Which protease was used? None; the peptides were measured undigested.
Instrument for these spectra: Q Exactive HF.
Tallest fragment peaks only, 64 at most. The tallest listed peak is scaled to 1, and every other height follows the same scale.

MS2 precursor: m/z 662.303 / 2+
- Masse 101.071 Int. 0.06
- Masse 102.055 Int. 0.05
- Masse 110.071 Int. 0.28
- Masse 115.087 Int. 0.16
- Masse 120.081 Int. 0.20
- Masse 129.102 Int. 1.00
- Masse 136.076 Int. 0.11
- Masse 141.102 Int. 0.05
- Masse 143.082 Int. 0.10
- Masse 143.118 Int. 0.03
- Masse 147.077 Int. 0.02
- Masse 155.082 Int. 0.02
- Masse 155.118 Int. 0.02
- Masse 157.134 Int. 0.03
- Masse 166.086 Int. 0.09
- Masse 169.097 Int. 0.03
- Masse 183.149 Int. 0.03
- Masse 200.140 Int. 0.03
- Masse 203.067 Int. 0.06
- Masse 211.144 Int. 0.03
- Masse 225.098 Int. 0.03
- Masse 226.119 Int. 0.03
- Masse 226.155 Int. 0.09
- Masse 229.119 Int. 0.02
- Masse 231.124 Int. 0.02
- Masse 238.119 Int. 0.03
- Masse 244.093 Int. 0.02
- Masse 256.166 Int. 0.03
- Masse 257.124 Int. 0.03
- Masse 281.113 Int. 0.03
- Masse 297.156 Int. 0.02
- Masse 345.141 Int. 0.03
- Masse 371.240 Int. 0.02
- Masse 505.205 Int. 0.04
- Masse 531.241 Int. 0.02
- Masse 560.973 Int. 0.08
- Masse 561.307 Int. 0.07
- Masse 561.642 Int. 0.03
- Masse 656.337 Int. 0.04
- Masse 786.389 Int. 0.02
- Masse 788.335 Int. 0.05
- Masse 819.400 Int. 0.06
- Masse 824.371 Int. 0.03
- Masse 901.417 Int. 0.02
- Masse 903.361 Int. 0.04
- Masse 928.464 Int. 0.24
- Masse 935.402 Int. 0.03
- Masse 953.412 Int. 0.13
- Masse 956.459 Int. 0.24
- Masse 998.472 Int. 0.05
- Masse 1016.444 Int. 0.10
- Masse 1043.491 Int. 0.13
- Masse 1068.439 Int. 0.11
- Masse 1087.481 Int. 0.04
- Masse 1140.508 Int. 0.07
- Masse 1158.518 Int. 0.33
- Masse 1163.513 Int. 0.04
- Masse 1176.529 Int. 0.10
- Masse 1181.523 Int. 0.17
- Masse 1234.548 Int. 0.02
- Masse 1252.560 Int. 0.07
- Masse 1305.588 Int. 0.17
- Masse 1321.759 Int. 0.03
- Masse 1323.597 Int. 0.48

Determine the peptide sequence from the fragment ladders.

Precursor neutral mass is 1322.591 Da (m/z 662.303, charge state 2+).

Series: y; read from: C-terminus; start: water plus a proton (19.018):
y1 166.086: +147.068 = F
y2 281.113: +115.027 = D
y4 505.205: +224.092 = a gap that fits H + S (order open)
y6 824.371: +319.166 = a gap that fits R + Y (order open)
y7 953.412: +129.041 = E
y8 1068.439: +115.027 = D
y9 1181.523: +113.084 = L/I
y10 1252.560: +71.037 = A
Difference between MH+ and the last y ion: 71.04 = A

Here is the b series, read from the N-terminus and starting from a proton (1.007):
b2 143.082: +142.075 = possibly A + A
b3 256.166: +113.084 = L/I
b? 656.337: +400.171 = residues not identified by this step
b? 819.400: +163.063 = Y
b? 956.459: +137.059 = H
b? 1043.491: +87.032 = S
b? 1158.518: +115.027 = D
Subtracting water and the last b ion from MH+: 147.07 = F

Joining the ladders at b 656.337 and y 824.371: 156.10 = R

So the match is AALDERYHSDF, and its mass works out to 1322.589 Da. The steps do not tell L from I, so the letters chosen there are not shown by the ladders.

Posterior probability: 0.99
Fragment annotation: 102.055 (imm E) | 110.071 (imm H) | 115.087 (a2) | 120.081 (imm F) | 136.076 (imm Y) | 143.082 (b2) | 166.086 (y1) | 203.067 (internal-SD) | 225.098 (internal-HS) | 229.119 (internal-LD) | 256.166 (b3) | 281.113 (y2) | 505.205 (y4) | 656.337 (b6) | 819.400 (b7) | 824.371 (y6) | 928.464 (a8) | 935.402 (y7-H2O) | 953.412 (y7) | 956.459 (b8) | 1043.491 (b9) | 1068.439 (y8) | 1140.508 (b10-H2O) | 1158.518 (b10) | 1163.513 (y9-H2O) | 1181.523 (y9) | 1234.548 (y10-H2O) | 1252.560 (y10) | 1323.597 (p)